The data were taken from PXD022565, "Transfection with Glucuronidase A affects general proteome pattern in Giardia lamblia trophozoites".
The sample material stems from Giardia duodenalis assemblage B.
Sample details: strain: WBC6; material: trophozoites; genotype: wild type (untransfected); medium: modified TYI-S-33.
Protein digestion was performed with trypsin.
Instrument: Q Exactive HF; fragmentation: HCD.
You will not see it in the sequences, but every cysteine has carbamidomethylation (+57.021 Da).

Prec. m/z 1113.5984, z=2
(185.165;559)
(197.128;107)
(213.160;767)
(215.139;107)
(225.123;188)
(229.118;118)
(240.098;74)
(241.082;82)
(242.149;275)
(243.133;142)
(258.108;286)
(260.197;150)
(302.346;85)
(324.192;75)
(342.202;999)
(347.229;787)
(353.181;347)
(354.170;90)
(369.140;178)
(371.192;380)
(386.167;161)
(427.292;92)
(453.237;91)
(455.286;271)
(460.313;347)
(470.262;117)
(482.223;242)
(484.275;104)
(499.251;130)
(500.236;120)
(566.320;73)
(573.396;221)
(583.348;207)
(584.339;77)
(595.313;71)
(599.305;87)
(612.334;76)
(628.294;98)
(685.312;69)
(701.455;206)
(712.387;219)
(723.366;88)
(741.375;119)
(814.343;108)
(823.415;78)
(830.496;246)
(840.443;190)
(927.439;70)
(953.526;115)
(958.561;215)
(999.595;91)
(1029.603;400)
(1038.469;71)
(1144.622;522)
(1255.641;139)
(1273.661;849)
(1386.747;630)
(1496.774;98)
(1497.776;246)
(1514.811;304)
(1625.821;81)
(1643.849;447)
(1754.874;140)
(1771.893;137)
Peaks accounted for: 185.17 -> a2 | 213.16 -> b2 | 215.14 -> internal EL-CO | 225.12 -> internal EL-H2O | 229.12 -> internal VE | 240.10 -> internal QE-H2O | 242.15 -> internal LQ | 243.13 -> internal EL | 258.11 -> internal QE | 260.20 -> y2 | 324.19 -> b3-H2O | 342.20 -> b3 | 347.23 -> y3 | 353.18 -> internal ELQ-H2O | 371.19 -> internal ELQ | 386.17 -> internal QEQ | 427.29 -> a4 | 455.29 -> b4 | 460.31 -> y4 | 470.26 -> internal VELQ | 484.28 -> internal EQLL | 499.25 -> internal LQEQ | 500.24 -> internal ELQE | 566.32 -> b5-NH3 | 573.40 -> y5 | 583.35 -> b5 | 701.46 -> y6 | 712.39 -> b6 | 823.42 -> b7-NH3 | 830.50 -> y7 | 840.44 -> b7 | 953.53 -> b8 | 958.56 -> y8 | 1029.60 -> y9 | 1144.62 -> y10 | 1273.66 -> y11 | 1386.75 -> y12 | 1497.78 -> y13-NH3 | 1514.81 -> y13 | 1643.85 -> y14 | 1754.87 -> y15-NH3 | 1771.89 -> y15
Proposed peptide: LVELQEQLEDAQEQLLSLK
Reliability: 0.99
Precursor mass error: +1.4 ppm
Share of listed intensity explained: 84%
Observed mass: 2225.182 Da
Stretches of unproven order: L1-V2, L18-K19